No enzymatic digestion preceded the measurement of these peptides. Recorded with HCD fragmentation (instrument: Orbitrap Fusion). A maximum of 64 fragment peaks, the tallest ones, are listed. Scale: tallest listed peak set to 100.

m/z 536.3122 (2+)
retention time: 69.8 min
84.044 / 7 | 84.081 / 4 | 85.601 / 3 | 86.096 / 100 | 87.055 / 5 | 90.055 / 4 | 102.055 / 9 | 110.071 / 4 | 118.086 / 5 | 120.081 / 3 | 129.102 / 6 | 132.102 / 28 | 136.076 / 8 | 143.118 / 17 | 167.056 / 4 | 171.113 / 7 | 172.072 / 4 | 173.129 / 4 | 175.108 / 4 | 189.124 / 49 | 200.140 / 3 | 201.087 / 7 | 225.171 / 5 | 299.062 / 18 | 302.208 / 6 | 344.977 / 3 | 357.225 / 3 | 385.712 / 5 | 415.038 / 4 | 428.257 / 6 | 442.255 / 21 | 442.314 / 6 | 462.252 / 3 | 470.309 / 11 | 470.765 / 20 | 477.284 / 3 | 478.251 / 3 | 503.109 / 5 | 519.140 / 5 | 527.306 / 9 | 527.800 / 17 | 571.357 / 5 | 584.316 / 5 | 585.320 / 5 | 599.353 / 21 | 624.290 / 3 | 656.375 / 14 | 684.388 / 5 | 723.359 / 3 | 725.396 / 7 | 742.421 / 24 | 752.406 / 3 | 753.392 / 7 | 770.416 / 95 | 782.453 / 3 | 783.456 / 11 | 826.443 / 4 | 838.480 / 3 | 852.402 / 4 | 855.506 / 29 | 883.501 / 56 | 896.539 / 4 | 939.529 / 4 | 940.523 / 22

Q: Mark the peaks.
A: y1+ +V = 118.086 | y2+ +A = 189.124 | y3+ +I = 302.208 | b3+ +RLS = 357.225 | b4+ +I = 470.309 | b5+ +E = 599.353 | b6+ +G = 656.375 | b7+ +N = 770.416 | b7++ = 385.712 | b8+ +I = 883.501 | b8++ = 442.255 | y2-H2O+ = 171.113 | b7-H2O+ = 752.406 | b7-NH3+ = 753.392 | a4+ = 442.314 | a5+ = 571.357 | a7+ = 742.421 | a8+ = 855.506 | precursor-H2O++ = 527.306 | precursor-NH3++ = 527.800 | int(GN) = 172.072 | immonium E-H2O = 84.044 | immonium L/I = 86.096 | immonium N = 87.055 | immonium E = 102.055

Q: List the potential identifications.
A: RLSIEGNIAV (firm)

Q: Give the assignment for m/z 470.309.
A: m/z 470.309 is b4+: the first 4 residues (RLSI), charge 1+.

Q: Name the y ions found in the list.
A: y1, y2 and y3.

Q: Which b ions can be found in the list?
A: b3, b4, b5, b6, b7 and b8.

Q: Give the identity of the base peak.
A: It is immonium L/I at m/z 86.096: the immonium ion of leucine or isoleucine.